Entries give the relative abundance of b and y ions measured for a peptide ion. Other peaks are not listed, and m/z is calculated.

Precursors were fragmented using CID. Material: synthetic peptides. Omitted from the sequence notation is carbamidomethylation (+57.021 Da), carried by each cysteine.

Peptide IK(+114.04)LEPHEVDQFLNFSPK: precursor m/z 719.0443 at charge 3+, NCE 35
#1 235.160 = 9.0 [b3^2+]
#2 244.166 = 9.0 [y2]
#3 299.682 = 1.0 [b4^2+]
#4 331.198 = 11.0 [y3]
#5 348.208 = 2.0 [b5^2+]
#6 356.229 = 15.0 [b2]
#7 416.737 = 20.0 [b6^2+]
#8 469.313 = 9.0 [b3]
#9 478.266 = 7.0 [y4]
#10 481.259 = 54.0 [b7^2+]
#11 490.764 = 1.0 [y8^2+]
#12 530.793 = 26.0 [b8^2+]
#13 548.277 = 1.0 [y9^2+]
#14 588.306 = 26.0 [b9^2+]
#15 592.309 = 20.0 [y5]
#16 597.811 = 3.0 [y10^2+]
#17 598.356 = 58.0 [b4]
#18 652.336 = 16.0 [b10^2+]
#19 662.333 = 6.0 [y11^2+]
#20 695.409 = 5.0 [b5]
#21 705.393 = 24.0 [y6]
#22 725.870 = 8.0 [b11^2+]
#23 730.862 = 14.0 [y12^2+]
#24 779.388 = 100.0 [y13^2+]
#25 782.412 = 9.0 [b12^2+]
#26 832.468 = 10.0 [b6]
#27 839.433 = 10.0 [b13^2+]
#28 843.910 = 4.0 [y14^2+]
#29 852.461 = 23.0 [y7]
#30 900.452 = 35.0 [y15^2+]
#31 912.968 = 22.0 [b14^2+]
#32 956.484 = 9.0 [b15^2+]
#33 961.510 = 5.0 [b7]
#34 980.520 = 25.0 [y8]
#35 1005.010 = 3.0 [b16^2+]
#36 1021.521 = 19.0 [y16^2+]
#37 1060.579 = 3.0 [b8]
#38 1095.547 = 28.0 [y9]
#39 1175.605 = 2.0 [b9]
#40 1194.615 = 20.0 [y10]
#41 1323.658 = 13.0 [y11]
#42 1557.770 = 1.0 [y13]

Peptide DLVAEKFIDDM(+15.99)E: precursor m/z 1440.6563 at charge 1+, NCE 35
#1 525.150 = 1.0 [y4]
#2 528.266 = 14.0 [b5]
#3 638.234 = 4.0 [y5]
#4 656.361 = 10.0 [b6]
#5 785.302 = 31.0 [y6]
#6 803.430 = 68.0 [b7]
#7 913.397 = 24.0 [y7]
#8 916.514 = 69.0 [b8]
#9 1031.541 = 100.0 [b9]
#10 1042.440 = 12.0 [y8]
#11 1113.477 = 23.0 [y9]
#12 1146.568 = 89.0 [b10]
#13 1212.545 = 9.0 [y10]
#14 1293.603 = 14.0 [b11]
#15 1325.629 = 34.0 [y11]

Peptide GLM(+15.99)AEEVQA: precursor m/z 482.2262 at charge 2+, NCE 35
#1 171.113 = 2.4 [b2]
#2 218.114 = 21.9 [y2]
#3 317.182 = 26.8 [y3]
#4 318.148 = 4.9 [b3]
#5 389.185 = 9.8 [b4]
#6 446.225 = 92.7 [y4]
#7 518.228 = 100.0 [b5]
#8 575.267 = 12.2 [y5]
#9 646.304 = 4.9 [y6]
#10 647.271 = 34.1 [b6]
#11 746.339 = 41.4 [b7]
#12 874.398 = 9.8 [b8]

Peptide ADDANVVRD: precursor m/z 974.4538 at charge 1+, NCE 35
#1 488.283 = 2.0 [y4]
#2 586.247 = 3.0 [b6]
#3 602.326 = 1.0 [y5]
#4 673.363 = 100.0 [y6]
#5 685.315 = 5.0 [b7]
#6 788.390 = 100.0 [y7]
#7 841.416 = 26.0 [b8]
#8 903.417 = 2.0 [y8]

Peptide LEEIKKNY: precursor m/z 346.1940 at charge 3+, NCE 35
#1 182.081 = 5.0 [y1]
#2 243.134 = 16.0 [b2]
#3 333.203 = 52.0 [y5^2+]
#4 371.229 = 3.0 [b6^2+]
#5 372.177 = 10.0 [b3]
#6 397.724 = 26.0 [y6^2+]
#7 424.219 = 3.0 [y3]
#8 428.250 = 8.0 [b7^2+]
#9 462.245 = 100.0 [y7^2+]
#10 552.314 = 1.0 [y4]

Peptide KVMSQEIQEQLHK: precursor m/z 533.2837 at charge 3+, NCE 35
#1 199.132 = 1.0 [y3^2+]
#2 228.171 = 2.0 [b2]
#3 263.161 = 2.0 [y4^2+]
#4 284.172 = 7.0 [y2]
#5 327.682 = 5.0 [y5^2+]
#6 352.176 = 4.0 [b6^2+]
#7 359.211 = 6.0 [b3]
#8 391.711 = 6.0 [y6^2+]
#9 397.256 = 6.0 [y3]
#10 408.718 = 2.0 [b7^2+]
#11 446.243 = 3.0 [b4]
#12 448.253 = 22.0 [y7^2+]
#13 472.747 = 6.0 [b8^2+]
#14 512.775 = 4.0 [y8^2+]
#15 525.314 = 9.0 [y4]
#16 574.302 = 5.0 [b5]
#17 576.804 = 5.0 [y9^2+]
#18 601.298 = 2.0 [b10^2+]
#19 620.320 = 17.0 [y10^2+]
#20 654.357 = 30.0 [y5]
#21 657.840 = 3.0 [b11^2+]
#22 685.840 = 77.0 [y11^2+]
#23 703.344 = 39.0 [b6]
#24 726.369 = 40.0 [b12^2+]
#25 735.375 = 100.0 [y12^2+]
#26 782.416 = 38.0 [y6]
#27 816.428 = 9.0 [b7]
#28 895.500 = 6.0 [y7]
#29 944.487 = 3.0 [b8]
#30 1024.542 = 2.0 [y8]
#31 1073.530 = 1.0 [b9]
#32 1314.672 = 2.0 [b11]

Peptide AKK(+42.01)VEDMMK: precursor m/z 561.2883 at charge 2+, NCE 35
#1 200.139 = 12.0 [b2]
#2 235.160 = 1.0 [b4^2+]
#3 262.614 = 1.0 [y4^2+]
#4 278.153 = 6.0 [y2]
#5 299.682 = 2.0 [b5^2+]
#6 327.135 = 5.0 [y5^2+]
#7 357.195 = 2.0 [b6^2+]
#8 370.245 = 25.0 [b3]
#9 376.669 = 1.0 [y6^2+]
#10 409.194 = 49.0 [y3]
#11 422.715 = 3.0 [b7^2+]
#12 461.722 = 8.0 [y7^2+]
#13 469.313 = 12.0 [b4]
#14 488.236 = 3.0 [b8^2+]
#15 524.221 = 18.0 [y4]
#16 525.770 = 23.0 [y8^2+]
#17 598.356 = 10.0 [b5]
#18 653.263 = 25.0 [y5]
#19 713.383 = 44.0 [b6]
#20 752.332 = 66.0 [y6]
#21 844.423 = 10.0 [b7]
#22 922.437 = 100.0 [y7]
#23 975.464 = 23.0 [b8]

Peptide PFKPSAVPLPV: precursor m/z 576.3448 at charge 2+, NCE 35
#1 215.139 = 87.0 [y2]
#2 245.128 = 7.0 [b2]
#3 328.223 = 3.0 [y3]
#4 373.223 = 12.0 [b3]
#5 412.737 = 3.0 [b8^2+]
#6 425.276 = 36.0 [y4]
#7 469.279 = 15.0 [b9^2+]
#8 470.276 = 6.0 [b4]
#9 517.805 = 15.0 [b10^2+]
#10 524.344 = 8.0 [y5]
#11 527.818 = 1.0 [y10^2+]
#12 628.345 = 8.0 [b6]
#13 682.413 = 7.0 [y7]
#14 727.414 = 65.0 [b7]
#15 779.466 = 20.0 [y8]
#16 824.466 = 4.0 [b8]
#17 907.561 = 8.0 [y9]
#18 937.551 = 100.0 [b9]
#19 1034.603 = 1.0 [b10]

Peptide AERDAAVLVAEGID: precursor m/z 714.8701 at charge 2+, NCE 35
#1 247.129 = 2.0 [y2]
#2 304.150 = 5.0 [y3]
#3 357.188 = 3.0 [b3]
#4 413.725 = 2.0 [b8^2+]
#5 433.193 = 10.0 [y4]
#6 463.259 = 5.0 [b9^2+]
#7 472.215 = 3.0 [b4]
#8 498.777 = 10.0 [b10^2+]
#9 504.230 = 41.0 [y5]
#10 543.252 = 11.0 [b5]
#11 563.299 = 14.0 [b11^2+]
#12 591.809 = 100.0 [b12^2+]
#13 603.298 = 19.0 [y6]
#14 614.289 = 16.0 [b6]
#15 648.351 = 54.0 [b13^2+]
#16 679.352 = 5.0 [y13^2+]
#17 815.451 = 4.0 [y8]
#18 826.442 = 27.0 [b8]
#19 886.488 = 2.0 [y9]
#20 925.510 = 94.0 [b9]
#21 996.547 = 24.0 [b10]
#22 1125.590 = 22.0 [b11]
#23 1182.611 = 18.0 [b12]

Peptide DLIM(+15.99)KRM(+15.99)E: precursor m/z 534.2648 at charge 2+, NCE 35
#1 229.118 = 16.7 [b2]
#2 342.202 = 8.3 [b3]
#3 363.667 = 8.3 [y5^2+]
#4 387.221 = 8.3 [b6^2+]
#5 420.209 = 50.0 [y6^2+]
#6 451.197 = 25.0 [y3]
#7 460.738 = 33.3 [b7^2+]
#8 476.751 = 100.0 [y7^2+]
#9 489.238 = 16.7 [b4]
#10 579.292 = 16.7 [y4]
#11 726.327 = 25.0 [y5]